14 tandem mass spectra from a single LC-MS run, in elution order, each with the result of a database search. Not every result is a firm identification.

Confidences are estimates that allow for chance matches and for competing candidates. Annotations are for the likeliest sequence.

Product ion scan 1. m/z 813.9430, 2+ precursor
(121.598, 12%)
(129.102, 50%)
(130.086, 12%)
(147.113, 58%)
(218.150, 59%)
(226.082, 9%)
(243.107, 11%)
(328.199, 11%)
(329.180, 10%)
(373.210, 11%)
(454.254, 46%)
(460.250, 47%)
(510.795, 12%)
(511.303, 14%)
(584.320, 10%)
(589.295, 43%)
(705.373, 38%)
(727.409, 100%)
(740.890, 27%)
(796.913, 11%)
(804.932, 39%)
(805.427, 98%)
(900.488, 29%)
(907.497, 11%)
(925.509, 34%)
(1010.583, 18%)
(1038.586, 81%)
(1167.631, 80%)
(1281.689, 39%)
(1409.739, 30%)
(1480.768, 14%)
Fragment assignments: no assignments
Proposed peptide: unknown

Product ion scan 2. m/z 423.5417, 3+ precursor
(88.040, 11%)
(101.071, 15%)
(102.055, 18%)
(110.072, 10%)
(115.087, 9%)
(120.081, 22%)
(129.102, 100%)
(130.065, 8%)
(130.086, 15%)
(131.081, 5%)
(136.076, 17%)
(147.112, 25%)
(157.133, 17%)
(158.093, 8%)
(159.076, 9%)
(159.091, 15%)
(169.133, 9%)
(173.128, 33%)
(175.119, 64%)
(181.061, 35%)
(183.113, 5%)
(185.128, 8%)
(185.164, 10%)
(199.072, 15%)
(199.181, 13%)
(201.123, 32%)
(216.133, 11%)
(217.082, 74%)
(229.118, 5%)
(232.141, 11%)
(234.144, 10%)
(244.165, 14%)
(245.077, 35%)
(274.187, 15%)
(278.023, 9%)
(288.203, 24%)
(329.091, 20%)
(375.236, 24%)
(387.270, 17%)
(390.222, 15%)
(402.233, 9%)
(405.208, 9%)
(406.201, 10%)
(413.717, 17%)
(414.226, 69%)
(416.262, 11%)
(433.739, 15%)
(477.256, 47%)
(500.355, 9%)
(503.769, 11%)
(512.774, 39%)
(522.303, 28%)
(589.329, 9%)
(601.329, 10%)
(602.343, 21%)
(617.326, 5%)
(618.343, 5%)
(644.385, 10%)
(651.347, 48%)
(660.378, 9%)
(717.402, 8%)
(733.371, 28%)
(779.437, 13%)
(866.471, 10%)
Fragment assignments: no assignments
Proposed peptide: unknown

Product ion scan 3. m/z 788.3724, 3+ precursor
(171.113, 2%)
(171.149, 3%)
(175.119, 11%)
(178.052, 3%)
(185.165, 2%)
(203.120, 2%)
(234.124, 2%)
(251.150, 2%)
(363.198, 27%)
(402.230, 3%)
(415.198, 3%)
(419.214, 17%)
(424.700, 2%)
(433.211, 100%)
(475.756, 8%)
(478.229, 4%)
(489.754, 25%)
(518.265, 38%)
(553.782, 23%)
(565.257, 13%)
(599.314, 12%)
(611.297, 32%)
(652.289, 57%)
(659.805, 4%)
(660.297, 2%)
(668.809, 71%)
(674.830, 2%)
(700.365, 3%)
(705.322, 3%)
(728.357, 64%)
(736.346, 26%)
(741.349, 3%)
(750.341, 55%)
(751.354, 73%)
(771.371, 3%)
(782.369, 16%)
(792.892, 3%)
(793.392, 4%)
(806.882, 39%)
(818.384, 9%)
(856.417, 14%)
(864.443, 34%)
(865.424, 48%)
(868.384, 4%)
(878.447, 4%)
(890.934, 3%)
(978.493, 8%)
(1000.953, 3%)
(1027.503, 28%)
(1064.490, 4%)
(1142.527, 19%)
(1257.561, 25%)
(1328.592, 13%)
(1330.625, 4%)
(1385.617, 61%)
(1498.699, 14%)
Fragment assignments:
- y5, 565.26
- y6 +S, 652.29
- y7 +V, 751.35
- y8 +L, 864.44
- y9 +Y, 1027.50
- y10 +D, 1142.53
- y11 +D, 1257.56
- y12 +A, 1328.59
- y13 +G, 1385.62
- y14 +L, 1498.70
- y15^2 +H, 818.38
- b3 +RQ(+0.98)E, 415.20
- b5 +AL, 599.31
- b6 +E, 728.36
- b7 +H, 865.42
- b7^2, 433.21
- b8 +L, 978.49
- b8^2, 489.75
- b9^2 +G, 518.27
- b10^2 +A, 553.78
- b11^2 +D, 611.30
- b12^2 +D, 668.81
- b13^2 +Y, 750.34
- b14^2 +L, 806.88
- b15^2 +V, 856.42
- b18^2 +SSD, 1000.95
- b7-17^2, 424.70
- b12-18^2, 659.81
- b12-17^2, 660.30
- b13-18^2, 741.35
- b16-18^2, 890.93
- a6, 700.37
- precursor-18^3, 782.37
- internal LG, 171.11
- internal HL, 251.15
Proposed peptide: RQ(+0.98)EALEHLGADDYLVSSDTDK - 95%
PTMs: deamidation on Q2
Formula: C99H155N27O40
Precursor error: +1.2 ppm
Backbone bonds with an ion: 14 of 20

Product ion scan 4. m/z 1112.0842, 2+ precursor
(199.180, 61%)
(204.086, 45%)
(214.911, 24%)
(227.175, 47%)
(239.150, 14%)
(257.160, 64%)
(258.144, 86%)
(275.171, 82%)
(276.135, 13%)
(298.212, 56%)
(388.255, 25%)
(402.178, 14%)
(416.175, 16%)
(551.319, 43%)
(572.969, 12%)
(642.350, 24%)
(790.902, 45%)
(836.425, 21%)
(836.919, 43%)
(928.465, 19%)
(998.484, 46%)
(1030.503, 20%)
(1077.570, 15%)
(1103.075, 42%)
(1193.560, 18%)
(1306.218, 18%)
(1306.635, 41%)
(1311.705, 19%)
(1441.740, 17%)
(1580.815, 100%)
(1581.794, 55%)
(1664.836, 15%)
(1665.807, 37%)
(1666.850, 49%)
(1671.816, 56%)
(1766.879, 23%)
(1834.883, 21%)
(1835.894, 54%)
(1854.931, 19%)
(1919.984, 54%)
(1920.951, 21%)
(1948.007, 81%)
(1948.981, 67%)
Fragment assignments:
- y2 +QK, 275.17
- y3 +I, 388.26
- y4 +Y, 551.32
- y7 +FTE, 928.47
- y10 +RVQ, 1311.71
- y13 +PGD, 1580.82
- y13^2, 790.90
- y15 +GE, 1766.88
- y18^2 +AAS, 998.48
- b2 +LI, 227.18
- b3 +A, 298.21
- b7, 642.35
- b14, 1441.74
- b16 +TE, 1671.82
- b16^2, 836.43
- b17 +Y, 1834.88
- b18 +I, 1948.01
- y2-18, 257.16
- y2-17, 258.14
- y16-18, 1835.89
- a2, 199.18
- a18, 1919.98
- precursor-17^2, 1103.08
- internal QF, 276.14
- b16^2 iso1, 836.92
Proposed peptide: LIAASGEPGDRVQFTEYIQK isolated at M+1 - 99%
PTMs: none
Formula: C99H156N26O32
Backbone bonds with an ion: 10 of 19

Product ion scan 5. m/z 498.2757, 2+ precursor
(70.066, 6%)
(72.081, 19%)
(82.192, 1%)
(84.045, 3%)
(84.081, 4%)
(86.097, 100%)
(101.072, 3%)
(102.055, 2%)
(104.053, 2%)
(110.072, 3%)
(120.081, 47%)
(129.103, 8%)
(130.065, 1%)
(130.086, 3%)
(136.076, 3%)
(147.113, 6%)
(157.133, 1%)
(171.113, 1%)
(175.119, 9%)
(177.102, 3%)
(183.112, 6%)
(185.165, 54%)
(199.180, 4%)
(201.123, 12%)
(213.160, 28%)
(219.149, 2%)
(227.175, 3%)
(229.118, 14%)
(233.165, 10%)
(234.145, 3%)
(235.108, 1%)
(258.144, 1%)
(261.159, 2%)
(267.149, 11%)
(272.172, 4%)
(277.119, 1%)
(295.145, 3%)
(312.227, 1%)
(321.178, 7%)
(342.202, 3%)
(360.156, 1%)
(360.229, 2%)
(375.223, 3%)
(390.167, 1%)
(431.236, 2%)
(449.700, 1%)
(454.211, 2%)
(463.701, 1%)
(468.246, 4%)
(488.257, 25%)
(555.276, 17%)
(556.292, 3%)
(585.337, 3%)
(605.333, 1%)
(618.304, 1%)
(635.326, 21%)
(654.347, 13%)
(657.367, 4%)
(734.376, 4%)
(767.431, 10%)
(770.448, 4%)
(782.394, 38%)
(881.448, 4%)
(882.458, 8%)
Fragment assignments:
- y1 +R, 175.12
- y4 +NAA, 431.24
- y5 +G, 488.26
- y6 +F, 635.33
- y7 +F, 782.39
- b2 +LV, 213.16
- b3 +F, 360.23
- y6-17, 618.30
- a2, 185.17
- internal FF-28, 267.15
- internal FF, 295.15
- imm(V), 72.08
- imm(L/I), 86.10
- imm(F), 120.08
Proposed peptide: LVFFGNAAR isolated at M+1 - 90%
PTMs: none
Formula: C47H71N13O11
Backbone bonds with an ion: 5 of 8

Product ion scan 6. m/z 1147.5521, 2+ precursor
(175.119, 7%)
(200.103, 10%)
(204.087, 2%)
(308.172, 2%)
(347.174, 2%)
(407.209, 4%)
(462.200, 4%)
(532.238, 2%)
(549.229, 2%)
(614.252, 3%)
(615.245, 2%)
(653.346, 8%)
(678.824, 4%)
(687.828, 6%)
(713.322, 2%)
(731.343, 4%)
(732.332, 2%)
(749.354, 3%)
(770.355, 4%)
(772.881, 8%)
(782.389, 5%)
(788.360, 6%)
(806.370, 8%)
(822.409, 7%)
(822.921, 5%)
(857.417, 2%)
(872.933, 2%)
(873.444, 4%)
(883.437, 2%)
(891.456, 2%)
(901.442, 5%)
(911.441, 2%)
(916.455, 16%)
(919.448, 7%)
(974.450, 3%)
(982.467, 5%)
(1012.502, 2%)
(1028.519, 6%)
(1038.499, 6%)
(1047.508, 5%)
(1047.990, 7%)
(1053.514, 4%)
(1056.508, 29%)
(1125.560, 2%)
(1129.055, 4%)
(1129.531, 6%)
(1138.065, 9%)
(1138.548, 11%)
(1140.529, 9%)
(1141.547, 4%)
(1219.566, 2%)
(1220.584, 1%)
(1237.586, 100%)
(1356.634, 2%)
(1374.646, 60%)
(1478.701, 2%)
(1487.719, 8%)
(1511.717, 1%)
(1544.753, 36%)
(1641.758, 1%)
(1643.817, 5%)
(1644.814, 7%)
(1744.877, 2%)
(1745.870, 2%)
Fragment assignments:
- y1 +R, 175.12
- y3 +TM, 407.21
- y5 +FV, 653.35
- y6 +E, 782.39
- y7 +E, 911.44
- y8 +A, 982.47
- y9 +A, 1053.51
- y10 +S, 1140.53
- y11 +P, 1237.59
- y12 +H, 1374.65
- y12^2, 687.83
- y13 +I, 1487.72
- y14 +G, 1544.75
- y14^2, 772.88
- y15 +V, 1643.82
- y15^2, 822.41
- y16 +T, 1744.88
- y16^2, 872.93
- y17^2 +S, 916.46
- y19^2 +FD, 1047.51
- b2 +AQ, 200.10
- b3 +F, 347.17
- b4 +D, 462.20
- b5 +S, 549.23
- b7 +TV, 749.35
- b8 +G, 806.37
- b9 +I, 919.45
- b10 +H, 1056.51
- b15, 1511.72
- y11-18, 1219.57
- y11-17, 1220.58
- y12-18, 1356.63
- y12-18^2, 678.82
- b7-18, 731.34
- b7-17, 732.33
- b8-18, 788.36
- b9-18, 901.44
- b10-18, 1038.50
- a9, 891.46
- a10, 1028.52
- precursor-18^2, 1138.07
- precursor-17^2, 1138.55
- internal GIH, 308.17
- y15 iso1, 1644.81
- y16 iso1, 1745.87
Proposed peptide: AQFDSTVGIHPSAAEEFVTMR isolated at M+1 - 99%
PTMs: none
Formula: C100H153N27O33S
Backbone bonds with an ion: 17 of 20

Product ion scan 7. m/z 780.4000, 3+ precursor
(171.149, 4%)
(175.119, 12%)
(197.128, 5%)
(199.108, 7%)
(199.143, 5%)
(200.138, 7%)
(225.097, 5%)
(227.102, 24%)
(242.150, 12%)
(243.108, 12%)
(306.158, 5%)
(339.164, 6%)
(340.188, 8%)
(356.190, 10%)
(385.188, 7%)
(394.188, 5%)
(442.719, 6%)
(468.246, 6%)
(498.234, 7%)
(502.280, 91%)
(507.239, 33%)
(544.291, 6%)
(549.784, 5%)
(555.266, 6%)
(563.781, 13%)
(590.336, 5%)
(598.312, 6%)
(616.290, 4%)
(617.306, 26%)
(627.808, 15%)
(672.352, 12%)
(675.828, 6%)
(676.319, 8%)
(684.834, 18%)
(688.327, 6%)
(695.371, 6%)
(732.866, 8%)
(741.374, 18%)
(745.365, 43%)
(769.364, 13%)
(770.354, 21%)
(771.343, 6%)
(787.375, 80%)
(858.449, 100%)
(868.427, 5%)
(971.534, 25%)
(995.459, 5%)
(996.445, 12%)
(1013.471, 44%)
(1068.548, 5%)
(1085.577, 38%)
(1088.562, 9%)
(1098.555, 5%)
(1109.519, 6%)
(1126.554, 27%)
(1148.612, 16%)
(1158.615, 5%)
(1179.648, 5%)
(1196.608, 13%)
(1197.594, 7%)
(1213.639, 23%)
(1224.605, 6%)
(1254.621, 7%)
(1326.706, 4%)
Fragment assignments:
- y1 +R, 175.12
- y2 +M, 306.16
- y4 +PV, 502.28
- y5 +D, 617.31
- y6 +Q, 745.37
- y7 +L, 858.45
- y8 +I, 971.53
- y9 +N, 1085.58
- y10 +Q, 1213.64
- b5, 544.29
- b6 +Q, 672.35
- b7 +D, 787.38
- b7^2, 394.19
- b8^2 +P, 442.72
- b9 +E, 1013.47
- b9^2, 507.24
- b10 +I, 1126.55
- b10^2, 563.78
- b11 +Q, 1254.62
- b11^2, 627.81
- b12^2 +N, 684.83
- b13^2 +I, 741.37
- y9-17, 1068.55
- y10-17, 1196.61
- y10-18^2, 598.31
- b7-18, 769.36
- b7-17, 770.35
- b7-18^2, 385.19
- b9-18, 995.46
- b9-17, 996.45
- b9-18^2, 498.23
- b10-17, 1109.52
- b10-17^2, 555.27
- b12-18^2, 675.83
- b12-17^2, 676.32
- b13-17^2, 732.87
- a10, 1098.56
- internal PV, 197.13
- internal PE-28, 199.11
- internal PE, 227.10
- internal IQ, 242.15
- internal QN, 243.11
- internal PEI, 340.19
- internal IQN, 356.19
- internal PEIQ, 468.25
- internal PEIQNI, 695.37
Proposed peptide: QAK(+14.02)AMQDPEIQNILQDPVMR - 80%; or QAKAMQD(+14.02)PEIQNILQDPVMR - 5%; or another sequence or form - 15%

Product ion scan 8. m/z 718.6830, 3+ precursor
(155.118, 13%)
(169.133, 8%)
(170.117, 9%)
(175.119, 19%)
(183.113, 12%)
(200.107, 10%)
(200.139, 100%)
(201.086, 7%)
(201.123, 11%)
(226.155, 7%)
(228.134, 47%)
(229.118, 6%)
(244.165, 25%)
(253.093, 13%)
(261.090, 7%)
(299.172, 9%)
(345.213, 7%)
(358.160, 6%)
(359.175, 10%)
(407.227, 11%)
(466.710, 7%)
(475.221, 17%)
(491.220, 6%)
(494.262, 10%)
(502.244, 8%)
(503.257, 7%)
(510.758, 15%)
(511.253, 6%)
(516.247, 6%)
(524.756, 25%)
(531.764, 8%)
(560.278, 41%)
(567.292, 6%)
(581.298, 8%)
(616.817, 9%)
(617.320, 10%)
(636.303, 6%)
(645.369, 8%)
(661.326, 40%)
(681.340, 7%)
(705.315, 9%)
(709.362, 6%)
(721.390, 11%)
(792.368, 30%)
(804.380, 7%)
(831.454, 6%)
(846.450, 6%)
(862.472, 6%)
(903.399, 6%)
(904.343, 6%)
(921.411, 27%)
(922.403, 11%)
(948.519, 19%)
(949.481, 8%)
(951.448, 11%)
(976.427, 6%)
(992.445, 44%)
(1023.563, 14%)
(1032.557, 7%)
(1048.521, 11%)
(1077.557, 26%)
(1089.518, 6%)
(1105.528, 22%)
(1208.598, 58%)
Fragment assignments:
- y1 +R, 175.12
- y5, 503.26
- y9, 921.41
- y10 +A, 992.45
- y11 +I, 1105.53
- b2 +DH, 253.09
- b8^2, 475.22
- b9^2 +V, 524.76
- b10^2 +I, 581.30
- b11^2 +A, 616.82
- y9-18, 903.40
- b8-17^2, 466.71
- b9-17^2, 516.25
- b11^2 iso1, 617.32
Proposed peptide: DHDKPVQEVIAAMTN(+0.98)GGVDR isolated at M+1 - 80%; or another sequence or form - 20%

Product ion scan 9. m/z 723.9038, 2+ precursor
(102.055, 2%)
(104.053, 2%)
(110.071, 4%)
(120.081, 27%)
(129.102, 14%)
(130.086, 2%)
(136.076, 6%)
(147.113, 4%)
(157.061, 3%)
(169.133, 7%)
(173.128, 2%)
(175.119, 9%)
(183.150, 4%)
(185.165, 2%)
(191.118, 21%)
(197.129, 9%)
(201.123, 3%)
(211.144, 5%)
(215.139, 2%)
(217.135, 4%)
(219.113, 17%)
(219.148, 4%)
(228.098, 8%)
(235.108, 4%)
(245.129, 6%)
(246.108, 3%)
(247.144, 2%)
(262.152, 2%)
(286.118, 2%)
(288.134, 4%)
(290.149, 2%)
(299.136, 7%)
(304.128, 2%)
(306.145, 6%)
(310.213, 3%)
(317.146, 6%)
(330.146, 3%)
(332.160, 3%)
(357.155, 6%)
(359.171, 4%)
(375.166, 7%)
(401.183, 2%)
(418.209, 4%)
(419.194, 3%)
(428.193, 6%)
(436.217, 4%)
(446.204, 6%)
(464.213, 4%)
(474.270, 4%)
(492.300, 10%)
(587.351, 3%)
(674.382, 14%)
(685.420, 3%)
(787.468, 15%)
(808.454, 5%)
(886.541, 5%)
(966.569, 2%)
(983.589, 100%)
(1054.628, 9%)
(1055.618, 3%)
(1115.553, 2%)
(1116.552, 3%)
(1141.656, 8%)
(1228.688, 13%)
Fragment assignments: no assignments
Proposed peptide: no reliable match

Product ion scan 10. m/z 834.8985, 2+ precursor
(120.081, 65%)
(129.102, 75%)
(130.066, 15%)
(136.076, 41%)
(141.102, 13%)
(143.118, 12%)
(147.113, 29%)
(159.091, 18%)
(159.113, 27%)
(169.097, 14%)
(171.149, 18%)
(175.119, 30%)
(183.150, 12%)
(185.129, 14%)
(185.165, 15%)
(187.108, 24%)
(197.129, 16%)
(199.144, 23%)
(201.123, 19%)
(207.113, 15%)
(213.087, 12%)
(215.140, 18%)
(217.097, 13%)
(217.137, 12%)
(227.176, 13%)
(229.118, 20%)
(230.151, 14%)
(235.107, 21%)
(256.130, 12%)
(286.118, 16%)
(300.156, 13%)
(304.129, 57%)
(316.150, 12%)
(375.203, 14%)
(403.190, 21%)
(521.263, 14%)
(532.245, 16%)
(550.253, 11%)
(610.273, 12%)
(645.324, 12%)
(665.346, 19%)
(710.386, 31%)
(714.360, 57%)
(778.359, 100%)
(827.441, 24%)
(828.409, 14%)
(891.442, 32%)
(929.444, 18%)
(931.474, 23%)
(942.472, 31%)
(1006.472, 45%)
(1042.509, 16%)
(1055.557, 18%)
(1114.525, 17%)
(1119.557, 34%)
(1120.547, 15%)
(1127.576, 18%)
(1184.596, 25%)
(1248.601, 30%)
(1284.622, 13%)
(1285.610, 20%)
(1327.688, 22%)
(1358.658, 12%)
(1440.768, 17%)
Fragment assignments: no assignments
Proposed peptide: no peptide assigned

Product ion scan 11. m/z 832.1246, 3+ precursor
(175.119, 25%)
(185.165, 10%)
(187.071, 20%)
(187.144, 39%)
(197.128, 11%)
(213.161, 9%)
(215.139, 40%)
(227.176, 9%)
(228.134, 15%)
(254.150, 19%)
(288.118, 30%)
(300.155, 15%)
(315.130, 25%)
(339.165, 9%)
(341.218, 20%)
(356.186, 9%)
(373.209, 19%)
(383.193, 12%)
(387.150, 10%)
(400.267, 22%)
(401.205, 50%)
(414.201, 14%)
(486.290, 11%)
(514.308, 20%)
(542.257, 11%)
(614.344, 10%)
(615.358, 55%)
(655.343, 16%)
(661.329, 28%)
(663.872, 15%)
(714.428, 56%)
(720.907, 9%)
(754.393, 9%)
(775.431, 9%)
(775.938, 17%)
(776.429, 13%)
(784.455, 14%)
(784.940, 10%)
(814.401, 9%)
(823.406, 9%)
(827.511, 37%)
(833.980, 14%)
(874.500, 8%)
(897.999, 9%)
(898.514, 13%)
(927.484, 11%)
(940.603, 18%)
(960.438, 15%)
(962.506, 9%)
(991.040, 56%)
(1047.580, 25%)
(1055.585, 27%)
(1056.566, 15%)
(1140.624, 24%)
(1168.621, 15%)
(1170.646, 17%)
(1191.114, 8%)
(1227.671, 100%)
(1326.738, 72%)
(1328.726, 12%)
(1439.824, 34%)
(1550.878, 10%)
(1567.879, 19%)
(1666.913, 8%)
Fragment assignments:
- y1 +R, 175.12
- y3 +PK, 400.27
- y4 +N, 514.31
- y5 +T, 615.36
- y6 +V, 714.43
- y7 +L, 827.51
- y8 +L, 940.60
- y10 +DD, 1170.65
- y11 +G, 1227.67
- y11^2, 614.34
- y12 +V, 1326.74
- y12^2, 663.87
- y13 +I, 1439.82
- y14 +Q, 1567.88
- y15^2 +V, 833.98
- y16^2 +Q, 898.00
- y18^2 +GQ(+0.98), 991.04
- y21^2 +AEV, 1140.62
- b2 +LT, 215.14
- b9, 927.48
- b11 +QI, 1168.62
- y14-18^2, 775.43
- y14-17^2, 775.94
- b2-18, 197.13
- a2, 187.14
- internal IV-28, 185.17
- internal GQ(+0.98), 187.07
- internal IV, 213.16
- internal LL, 227.18
- internal QV, 228.13
- internal AEV, 300.16
- internal GQ(+0.98)Q, 315.13
- internal VQI, 341.22
- internal VGDD, 387.15
- internal TAEV, 401.21
- internal VGQ(+0.98)Q, 414.20
Proposed peptide: LTAEVGQ(+0.98)QVQIVGDDLLVTNPKR - 65%; or LTAEVGQQ(+0.98)VQIVGDDLLVTNPKR - 35%

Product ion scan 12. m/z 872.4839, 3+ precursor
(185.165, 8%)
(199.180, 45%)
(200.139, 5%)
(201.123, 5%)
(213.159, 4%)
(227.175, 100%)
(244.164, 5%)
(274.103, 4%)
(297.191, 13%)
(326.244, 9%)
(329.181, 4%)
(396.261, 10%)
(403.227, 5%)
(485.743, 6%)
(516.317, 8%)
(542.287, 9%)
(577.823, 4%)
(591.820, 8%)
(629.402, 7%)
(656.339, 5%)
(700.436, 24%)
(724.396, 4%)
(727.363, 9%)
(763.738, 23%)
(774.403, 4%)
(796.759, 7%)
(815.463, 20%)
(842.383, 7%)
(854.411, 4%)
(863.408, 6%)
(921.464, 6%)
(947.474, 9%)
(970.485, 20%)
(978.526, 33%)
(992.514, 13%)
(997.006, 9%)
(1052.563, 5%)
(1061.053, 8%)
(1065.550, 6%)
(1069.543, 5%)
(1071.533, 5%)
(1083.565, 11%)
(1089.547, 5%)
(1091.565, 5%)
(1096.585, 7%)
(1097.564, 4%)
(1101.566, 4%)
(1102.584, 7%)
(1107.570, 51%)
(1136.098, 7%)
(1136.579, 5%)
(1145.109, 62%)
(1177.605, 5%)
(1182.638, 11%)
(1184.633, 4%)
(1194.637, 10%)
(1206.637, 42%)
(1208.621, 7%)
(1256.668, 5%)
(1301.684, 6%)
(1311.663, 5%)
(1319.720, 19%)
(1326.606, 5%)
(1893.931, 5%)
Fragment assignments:
- y3 +LDR, 403.23
- y4 +L, 516.32
- y5 +L, 629.40
- y6 +A, 700.44
- y7 +D, 815.46
- y8 +Y, 978.53
- y9 +E, 1107.57
- y10 +V, 1206.64
- y11 +L, 1319.72
- y16, 1893.93
- y16^2, 947.47
- y17^2 +V, 997.01
- y18^2 +K, 1061.05
- y19^2 +A, 1096.59
- y20^2 +P, 1145.11
- y20^3, 763.74
- y21^2 +V, 1194.64
- y21^3, 796.76
- b2 +LL, 227.18
- b3 +V, 326.24
- y9-18, 1089.55
- y20-18^2, 1136.10
- y20-17^2, 1136.58
- a2, 199.18
- internal LV-28, 185.17
- internal AK, 200.14
- internal LV, 213.16
- internal PAK, 297.19
- internal VPAK, 396.26
Proposed peptide: LLVPAKVSEDDKLVEYDALLLDR isolated at M+1 - 99%
PTMs: none
Formula: C118H196N28O38
Backbone bonds with an ion: 15 of 22

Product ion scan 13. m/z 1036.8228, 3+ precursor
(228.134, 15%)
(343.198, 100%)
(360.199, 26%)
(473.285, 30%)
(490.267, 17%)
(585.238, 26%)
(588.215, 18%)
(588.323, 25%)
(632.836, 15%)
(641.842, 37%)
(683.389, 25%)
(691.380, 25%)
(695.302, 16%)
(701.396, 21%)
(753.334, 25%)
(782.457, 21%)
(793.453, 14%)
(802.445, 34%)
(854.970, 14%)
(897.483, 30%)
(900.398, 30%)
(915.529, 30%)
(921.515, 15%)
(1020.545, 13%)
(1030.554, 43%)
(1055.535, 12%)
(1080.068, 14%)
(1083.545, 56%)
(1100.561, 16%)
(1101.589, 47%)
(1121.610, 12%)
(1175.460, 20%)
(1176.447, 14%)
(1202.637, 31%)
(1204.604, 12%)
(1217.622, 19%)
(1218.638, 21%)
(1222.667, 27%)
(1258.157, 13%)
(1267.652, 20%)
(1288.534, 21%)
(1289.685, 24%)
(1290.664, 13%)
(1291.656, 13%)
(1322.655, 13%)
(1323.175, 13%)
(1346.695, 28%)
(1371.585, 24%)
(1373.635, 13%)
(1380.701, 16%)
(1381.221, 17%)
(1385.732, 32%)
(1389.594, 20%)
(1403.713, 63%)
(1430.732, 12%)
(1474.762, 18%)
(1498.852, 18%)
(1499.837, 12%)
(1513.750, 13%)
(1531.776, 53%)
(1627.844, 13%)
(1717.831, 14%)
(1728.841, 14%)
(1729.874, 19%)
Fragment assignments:
- y12, 1289.69
- y13 +G, 1346.70
- y14 +G, 1403.71
- y15 +A, 1474.76
- y16 +G, 1531.78
- y17 +W, 1717.83
- b7, 753.33
- b8 +F, 900.40
- b10 +C(+57.02)D, 1175.46
- b11 +I, 1288.53
- b12 +T, 1389.59
- b12^2, 695.30
- y14-18, 1385.73
- y16-18, 1513.75
- b12-18, 1371.59
Proposed peptide: M(+15.99)VAHNPSFC(+57.02)DITWGAGGTTADLTLEIANK isolated at M+2 - 85%; or another sequence or form - 15%
PTMs: oxidation on M1 and carbamidomethylation on C9
Formula: C134H208N36O45S2
Backbone bonds with an ion: 10 of 28

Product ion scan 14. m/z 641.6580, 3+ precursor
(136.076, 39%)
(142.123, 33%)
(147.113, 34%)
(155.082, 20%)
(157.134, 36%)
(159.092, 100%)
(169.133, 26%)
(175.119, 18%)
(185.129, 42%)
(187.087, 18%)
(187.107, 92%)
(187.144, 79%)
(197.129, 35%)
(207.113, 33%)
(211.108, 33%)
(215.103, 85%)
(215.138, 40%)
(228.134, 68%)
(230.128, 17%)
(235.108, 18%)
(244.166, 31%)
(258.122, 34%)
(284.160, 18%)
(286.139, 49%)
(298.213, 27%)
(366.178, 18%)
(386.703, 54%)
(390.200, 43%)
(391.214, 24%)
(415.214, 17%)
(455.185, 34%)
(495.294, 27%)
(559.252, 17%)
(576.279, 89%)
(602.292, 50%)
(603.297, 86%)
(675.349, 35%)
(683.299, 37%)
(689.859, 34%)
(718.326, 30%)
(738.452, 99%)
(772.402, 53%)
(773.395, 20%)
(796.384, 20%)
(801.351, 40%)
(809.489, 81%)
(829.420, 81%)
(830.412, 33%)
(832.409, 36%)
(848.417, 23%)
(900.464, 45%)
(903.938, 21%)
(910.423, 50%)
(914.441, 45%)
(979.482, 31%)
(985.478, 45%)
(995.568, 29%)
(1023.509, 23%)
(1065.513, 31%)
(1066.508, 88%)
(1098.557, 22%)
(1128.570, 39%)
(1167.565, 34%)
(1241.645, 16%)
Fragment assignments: no assignments
Proposed peptide: unknown

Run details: Cleaved with trypsin. Acquisition was done on Q Exactive HF.